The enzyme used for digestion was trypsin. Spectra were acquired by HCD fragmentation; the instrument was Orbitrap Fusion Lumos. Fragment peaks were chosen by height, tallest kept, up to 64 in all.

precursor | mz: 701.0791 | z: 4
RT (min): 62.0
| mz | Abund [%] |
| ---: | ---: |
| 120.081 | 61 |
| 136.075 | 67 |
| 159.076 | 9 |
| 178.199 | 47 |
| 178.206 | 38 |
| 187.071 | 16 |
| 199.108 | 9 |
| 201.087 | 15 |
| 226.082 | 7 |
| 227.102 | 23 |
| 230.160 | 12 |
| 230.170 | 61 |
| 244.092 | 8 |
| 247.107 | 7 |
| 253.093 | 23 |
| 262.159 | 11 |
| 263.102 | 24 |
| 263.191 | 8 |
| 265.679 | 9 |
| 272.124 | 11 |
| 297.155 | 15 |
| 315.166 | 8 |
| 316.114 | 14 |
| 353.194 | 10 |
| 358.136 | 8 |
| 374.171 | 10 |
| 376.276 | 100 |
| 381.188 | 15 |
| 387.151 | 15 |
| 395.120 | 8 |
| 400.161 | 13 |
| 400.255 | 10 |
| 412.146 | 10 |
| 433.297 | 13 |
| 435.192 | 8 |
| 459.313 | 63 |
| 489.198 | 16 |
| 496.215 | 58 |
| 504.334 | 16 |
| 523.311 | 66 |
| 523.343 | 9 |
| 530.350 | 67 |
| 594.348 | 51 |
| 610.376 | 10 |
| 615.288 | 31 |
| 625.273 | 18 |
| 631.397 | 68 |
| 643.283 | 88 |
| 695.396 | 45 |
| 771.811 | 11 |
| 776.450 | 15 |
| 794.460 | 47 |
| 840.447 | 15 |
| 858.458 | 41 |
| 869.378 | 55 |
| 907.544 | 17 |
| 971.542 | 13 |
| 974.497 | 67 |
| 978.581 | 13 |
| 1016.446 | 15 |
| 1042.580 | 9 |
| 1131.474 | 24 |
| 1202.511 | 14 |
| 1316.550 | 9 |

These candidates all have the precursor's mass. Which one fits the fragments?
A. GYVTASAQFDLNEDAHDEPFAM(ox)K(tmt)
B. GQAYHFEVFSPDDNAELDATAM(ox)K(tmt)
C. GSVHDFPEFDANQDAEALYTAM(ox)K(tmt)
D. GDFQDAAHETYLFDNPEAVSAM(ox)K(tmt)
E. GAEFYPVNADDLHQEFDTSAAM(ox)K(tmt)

The answer is GSVHDFPEFDANQDAEALYTAM(ox)K(tmt), option C.

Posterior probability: 99%
Peak labels:
376.276,y(1)
643.283,b(6)
631.397,y(4)-CH4SO
530.350,y(3)-CH4SO
136.075,imm Y
523.311,y(2)
459.313,y(2)-CH4SO
230.170,whole tag
120.081,imm F
496.215,b(5)
869.378,b(8)
594.348,y(3)
794.460,y(5)-CH4SO
695.396,y(4)
858.458,y(5)
615.288,a(6)
1131.474,b(10)
263.102,internal DF
227.102,internal PE
253.093,internal HD
625.273,b(6)-H2O
907.544,y(6)-CH4SO
489.198,internal DFPE
187.071,internal DA
1016.446,b(9)
387.151,internal DAEA
381.188,b(4)
201.087,internal AE
840.447,y(5)-H2O
1202.511,b(11)
316.114,internal DAE
978.581,y(7)-CH4SO
400.161,internal HDF
971.542,y(6)
230.160,y(2)-CH4SO++
262.159,y(2)++
771.811,b(14)-NH3++
272.124,internal AEA
374.171,internal FPE
353.194,a(4)
1042.580,y(7)
1316.550,b(12)
199.108,internal PE-CO
159.076,internal DA-CO
358.136,internal NQD
435.192,b(8)++
244.092,internal QD